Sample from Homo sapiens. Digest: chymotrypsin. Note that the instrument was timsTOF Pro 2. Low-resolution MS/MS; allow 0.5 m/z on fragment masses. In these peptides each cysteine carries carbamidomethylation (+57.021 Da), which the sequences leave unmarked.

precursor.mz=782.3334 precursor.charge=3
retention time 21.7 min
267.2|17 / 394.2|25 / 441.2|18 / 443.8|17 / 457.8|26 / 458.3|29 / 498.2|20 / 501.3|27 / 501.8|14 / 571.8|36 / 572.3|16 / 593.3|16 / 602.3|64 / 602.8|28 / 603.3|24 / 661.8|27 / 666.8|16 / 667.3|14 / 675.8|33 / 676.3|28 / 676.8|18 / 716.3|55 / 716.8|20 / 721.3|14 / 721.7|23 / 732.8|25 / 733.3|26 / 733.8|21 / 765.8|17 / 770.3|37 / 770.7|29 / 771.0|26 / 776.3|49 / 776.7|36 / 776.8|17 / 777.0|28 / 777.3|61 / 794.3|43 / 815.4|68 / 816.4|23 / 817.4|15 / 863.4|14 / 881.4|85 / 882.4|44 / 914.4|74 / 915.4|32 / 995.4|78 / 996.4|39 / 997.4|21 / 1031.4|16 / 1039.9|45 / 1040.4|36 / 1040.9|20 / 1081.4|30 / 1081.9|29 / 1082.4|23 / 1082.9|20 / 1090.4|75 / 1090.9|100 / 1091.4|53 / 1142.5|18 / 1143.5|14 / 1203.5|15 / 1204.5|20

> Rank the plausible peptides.
GYTEHQVVSSDFNSDTHSSTF
Chance of being right: 99%

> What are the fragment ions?
- y2, 267.2
- y4, 441.2
- b8^2+, 457.8
- y9^2+, 498.2
- b9^2+, 501.3
- y10^2+, 571.8
- b11-18^2+, 593.3
- b11^2+, 602.3
- b12-18^2+, 666.8
- b12^2+, 675.8
- b6 or y13^2+, 716.3
- b13^2+, 732.8
- y14^2+, 765.8
- y7, 794.3
- b7 or y15^2+, 815.4
- y8-18, 863.4
- y8, 881.4
- y8 13C, 882.4
- b8, 914.4
- b8 13C, 915.4
- y9, 995.4
- b19^2+, 1039.9
- b20-18^2+, 1081.4
- b20^2+, 1090.9
- y10, 1142.5
- y10 13C, 1143.5
- b11, 1203.5

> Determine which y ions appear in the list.
y2, y4, y7, y8, y9, y10 and y14.

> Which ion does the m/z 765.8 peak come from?
m/z 765.8 represents y14^2+, namely the last 14 residues (VSSDFNSDTHSSTF), charge 2+.

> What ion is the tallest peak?
That peak, m/z 1090.9, is b20^2+: the first 20 residues (GYTEHQVVSSDFNSDTHSST), charge 2+.